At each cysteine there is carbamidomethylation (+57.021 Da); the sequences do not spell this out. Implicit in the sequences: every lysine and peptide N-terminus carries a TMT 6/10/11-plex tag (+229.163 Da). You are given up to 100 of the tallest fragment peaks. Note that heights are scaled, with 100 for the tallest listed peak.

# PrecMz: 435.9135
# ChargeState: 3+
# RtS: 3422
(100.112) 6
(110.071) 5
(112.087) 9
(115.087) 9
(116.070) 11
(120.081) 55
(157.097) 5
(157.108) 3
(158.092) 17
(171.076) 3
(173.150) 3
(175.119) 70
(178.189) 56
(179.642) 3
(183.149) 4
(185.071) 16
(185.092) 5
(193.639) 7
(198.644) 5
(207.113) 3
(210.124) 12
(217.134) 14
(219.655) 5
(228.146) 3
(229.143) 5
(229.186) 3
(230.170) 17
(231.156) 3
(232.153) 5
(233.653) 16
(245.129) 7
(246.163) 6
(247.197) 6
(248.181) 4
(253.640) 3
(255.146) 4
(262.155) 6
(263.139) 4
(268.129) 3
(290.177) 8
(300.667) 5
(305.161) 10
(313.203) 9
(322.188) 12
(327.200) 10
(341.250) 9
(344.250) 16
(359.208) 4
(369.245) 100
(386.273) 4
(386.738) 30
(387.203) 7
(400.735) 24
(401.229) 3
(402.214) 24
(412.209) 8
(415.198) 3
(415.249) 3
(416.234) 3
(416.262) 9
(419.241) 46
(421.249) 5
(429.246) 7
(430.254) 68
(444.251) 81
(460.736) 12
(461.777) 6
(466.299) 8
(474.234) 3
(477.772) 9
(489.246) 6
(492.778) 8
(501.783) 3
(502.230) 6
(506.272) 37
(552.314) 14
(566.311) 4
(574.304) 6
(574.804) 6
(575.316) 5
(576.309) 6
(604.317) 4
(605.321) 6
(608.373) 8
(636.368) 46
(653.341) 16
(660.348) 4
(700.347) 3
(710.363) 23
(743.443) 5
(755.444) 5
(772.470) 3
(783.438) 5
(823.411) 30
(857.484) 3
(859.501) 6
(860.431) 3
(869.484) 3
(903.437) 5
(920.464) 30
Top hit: AVRM(ox)PSPFR (confidence 0.65)
Observed mass: 1304.719 Da
Labelled peaks:
- 112.087: imm. R-NH3
- 120.081: imm. F
- 157.108: y1-H2O
- 158.092: y1-NH3
- 175.119: y1
- 210.124: y3^2+
- 230.170: cleaved tag
- 245.129: y4-NH3^2+
- 253.640: y4^2+
- 305.161: y2-NH3
- 322.188: y2
- 400.735: b5^2+
- 401.229: y3-H2O
- 402.214: y3-NH3
- 419.241: y3
- 444.251: b6^2+
- 489.246: y4-NH3
- 492.778: b7^2+
- 506.272: y4
- 566.311: b8^2+
- 783.438: b5-NH3
- 869.484: b6-H2O

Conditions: Taxon: Homo sapiens. Digest: trypsin. Setup: Q Exactive, HCD.